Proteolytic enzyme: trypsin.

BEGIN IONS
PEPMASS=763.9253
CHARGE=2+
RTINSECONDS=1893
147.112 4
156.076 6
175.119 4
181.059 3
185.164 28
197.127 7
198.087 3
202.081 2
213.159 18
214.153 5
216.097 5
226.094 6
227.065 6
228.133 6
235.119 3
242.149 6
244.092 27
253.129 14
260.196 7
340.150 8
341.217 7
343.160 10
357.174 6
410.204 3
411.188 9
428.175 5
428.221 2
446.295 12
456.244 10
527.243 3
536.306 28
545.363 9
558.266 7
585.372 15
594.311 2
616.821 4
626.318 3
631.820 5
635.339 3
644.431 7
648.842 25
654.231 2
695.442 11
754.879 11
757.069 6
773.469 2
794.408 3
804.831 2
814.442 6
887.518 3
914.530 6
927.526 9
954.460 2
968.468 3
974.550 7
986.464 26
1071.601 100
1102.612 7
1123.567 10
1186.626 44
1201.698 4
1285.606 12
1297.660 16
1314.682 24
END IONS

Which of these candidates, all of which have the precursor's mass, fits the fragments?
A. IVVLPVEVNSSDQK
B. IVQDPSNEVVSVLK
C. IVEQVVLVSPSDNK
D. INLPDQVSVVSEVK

Option B.

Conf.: 99%
Fragment annotation: [(147.112, "y1+"), (185.164, "a2+"), (202.081, "internal SN"), (213.159, "b2+"), (216.097, "internal QD-CO"), (228.133, "internal VQ"), (244.092, "internal QD"), (260.196, "y2+"), (341.217, "b3+"), (343.160, "internal VQD"), (428.175, "internal QDPS"), (446.295, "y4+"), (456.244, "b4+"), (527.243, "internal PSNEV"), (536.306, "y10++"), (545.363, "y5+"), (644.431, "y6+"), (648.842, "y12-H2O++"), (773.469, "y7+"), (887.518, "y8+"), (974.550, "y9+"), (1071.601, "y10+"), (1186.626, "y11+"), (1297.660, "y12-NH3+"), (1314.682, "y12+")]